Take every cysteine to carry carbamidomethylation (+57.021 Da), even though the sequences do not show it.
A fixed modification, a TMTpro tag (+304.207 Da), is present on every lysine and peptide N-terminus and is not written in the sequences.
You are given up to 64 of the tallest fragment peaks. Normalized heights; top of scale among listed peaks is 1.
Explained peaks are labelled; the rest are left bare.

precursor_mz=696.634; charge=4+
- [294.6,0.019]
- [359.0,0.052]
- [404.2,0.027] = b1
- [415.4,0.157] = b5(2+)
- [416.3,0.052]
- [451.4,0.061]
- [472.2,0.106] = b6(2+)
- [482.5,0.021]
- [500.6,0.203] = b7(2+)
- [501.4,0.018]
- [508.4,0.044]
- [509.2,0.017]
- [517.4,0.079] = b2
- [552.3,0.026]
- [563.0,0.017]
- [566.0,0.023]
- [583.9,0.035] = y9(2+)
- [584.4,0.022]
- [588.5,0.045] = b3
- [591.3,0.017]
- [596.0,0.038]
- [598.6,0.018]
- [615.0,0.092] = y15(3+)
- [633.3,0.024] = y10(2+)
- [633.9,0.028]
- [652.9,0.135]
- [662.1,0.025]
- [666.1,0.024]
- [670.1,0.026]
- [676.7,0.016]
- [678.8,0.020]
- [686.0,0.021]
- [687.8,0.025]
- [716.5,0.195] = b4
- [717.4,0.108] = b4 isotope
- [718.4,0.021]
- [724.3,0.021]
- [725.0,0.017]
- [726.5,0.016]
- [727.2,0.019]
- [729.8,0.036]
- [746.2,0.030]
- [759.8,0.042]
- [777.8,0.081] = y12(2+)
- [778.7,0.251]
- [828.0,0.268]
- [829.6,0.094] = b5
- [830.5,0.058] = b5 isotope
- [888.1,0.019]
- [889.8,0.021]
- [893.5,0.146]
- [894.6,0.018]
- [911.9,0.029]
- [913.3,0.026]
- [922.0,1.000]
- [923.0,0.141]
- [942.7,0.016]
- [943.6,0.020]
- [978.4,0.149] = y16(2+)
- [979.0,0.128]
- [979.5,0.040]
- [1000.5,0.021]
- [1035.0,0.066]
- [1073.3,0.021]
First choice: VLAQLLGMVCEVRPQVHPNYR (near certain, 99%)
Calculated mass: 2782.5059 Da
Share of listed intensity explained: 31%
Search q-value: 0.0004
From protein: V-type proton ATPase subunit G 2 (Atp6v1g2, Q9WTT4)

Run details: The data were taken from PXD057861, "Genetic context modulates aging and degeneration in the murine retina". The sample analysed here came from Mus musculus. Sample conditions: material: retina; mixed conditions: nine mouse strains at 4, 12 and 18 months, both sexes, plus pooled carrier channel. Digest: trypsin. Which instrument and fragmentation? Orbitrap Eclipse and CID. The fragment scans are low resolution (about ±0.5 m/z).